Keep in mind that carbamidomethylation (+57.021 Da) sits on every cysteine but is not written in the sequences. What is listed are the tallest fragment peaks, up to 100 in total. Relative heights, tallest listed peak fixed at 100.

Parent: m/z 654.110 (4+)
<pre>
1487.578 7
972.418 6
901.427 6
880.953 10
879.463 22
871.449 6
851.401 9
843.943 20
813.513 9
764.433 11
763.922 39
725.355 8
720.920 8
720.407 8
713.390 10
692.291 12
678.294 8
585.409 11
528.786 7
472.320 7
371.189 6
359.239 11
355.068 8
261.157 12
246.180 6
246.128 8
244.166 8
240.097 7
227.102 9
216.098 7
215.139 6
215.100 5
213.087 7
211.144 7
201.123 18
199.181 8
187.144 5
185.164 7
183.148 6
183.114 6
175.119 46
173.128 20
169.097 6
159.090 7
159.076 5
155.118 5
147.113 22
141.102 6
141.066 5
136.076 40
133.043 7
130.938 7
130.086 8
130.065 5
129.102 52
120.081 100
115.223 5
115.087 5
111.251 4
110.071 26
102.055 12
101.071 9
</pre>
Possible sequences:
1. TKDTPLSLACSGGRQEVVELLLAR (confidence 0.90)
Molecular formula: C111H193N33O37S
Share of listed intensity explained: 27%
Protein: Ankyrin repeat domain-containing protein 17 (ANKRD17, O75179)
Protein positions: 1149-1172
Measured neutral mass: 2612.411 Da
Residues whose order the peaks leave open: T1-L8, G12-E16, V18-E19, L22-A23
Fragment matches: 175.12 y1; 359.24 y3; 472.32 y4; 585.41 y5; 813.51 y7; 720.41 y13^2+; 763.92 y14^2+; 843.94 y15^2+; 879.46 y16^2+; 851.40 b16^2+; 215.10 b4-NH3^2+; 101.07 imm. Q; 102.06 imm. E; 133.04 imm. C(cam)

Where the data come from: The sample originates from Homo sapiens. Sample details: strain: ZR-75-1; material: cultured breast cancer cells; health: breast carcinoma cell line; method: label-free LC-MS/MS, Q Exactive. Cleavage enzyme: trypsin. The spectra were recorded with HCD fragmentation.